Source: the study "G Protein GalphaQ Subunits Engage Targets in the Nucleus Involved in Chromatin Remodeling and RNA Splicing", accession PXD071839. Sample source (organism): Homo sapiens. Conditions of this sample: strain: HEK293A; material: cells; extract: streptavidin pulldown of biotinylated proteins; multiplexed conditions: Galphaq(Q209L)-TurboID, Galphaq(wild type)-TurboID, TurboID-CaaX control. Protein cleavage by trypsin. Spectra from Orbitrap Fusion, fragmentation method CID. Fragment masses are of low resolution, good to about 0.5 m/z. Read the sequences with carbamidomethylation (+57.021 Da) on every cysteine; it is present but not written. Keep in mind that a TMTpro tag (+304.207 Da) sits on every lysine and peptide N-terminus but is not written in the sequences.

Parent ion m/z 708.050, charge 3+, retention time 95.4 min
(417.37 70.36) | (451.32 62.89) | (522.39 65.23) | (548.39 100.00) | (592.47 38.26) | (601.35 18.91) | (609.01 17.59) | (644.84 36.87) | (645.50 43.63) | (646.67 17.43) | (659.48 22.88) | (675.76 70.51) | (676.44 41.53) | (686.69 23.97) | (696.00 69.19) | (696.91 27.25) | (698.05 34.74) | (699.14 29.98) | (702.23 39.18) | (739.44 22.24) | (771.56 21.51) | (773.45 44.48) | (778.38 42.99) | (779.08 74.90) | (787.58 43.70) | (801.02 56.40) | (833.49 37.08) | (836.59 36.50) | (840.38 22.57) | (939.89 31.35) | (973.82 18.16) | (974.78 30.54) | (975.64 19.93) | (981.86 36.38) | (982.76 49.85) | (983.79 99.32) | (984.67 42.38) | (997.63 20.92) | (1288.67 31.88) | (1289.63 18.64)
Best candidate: NLLQCESSLNHAK [99%]
PTMs: only the fixed ones; Formula: C78[13C]14H154N22[15N]4O28S; Explained intensity: 29%; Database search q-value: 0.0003; From protein: Centrosome-associated protein ALMS1 (ALMS1, Q8TCU4); Protein's organism: Homo sapiens; Observed mass: 2121.128 Da; Order not fixed by the main ion series: N1-L3, Q4-N10
Fragment annotation:
| m/z | ion |
|---|---|
| 451.32 | y1 |
| 522.39 | y2 |
| 645.50 | b3 |
| 646.67 | b3 iso1 |
| 659.48 | y3 |
| 675.76 | y9(2+) or b9(2+) |
| 702.23 | prec-18(3+) |
| 739.44 | y10(2+) |
| 773.45 | y4 or b4 |
| 801.02 | b11(2+) |
| 836.59 | b12(2+) |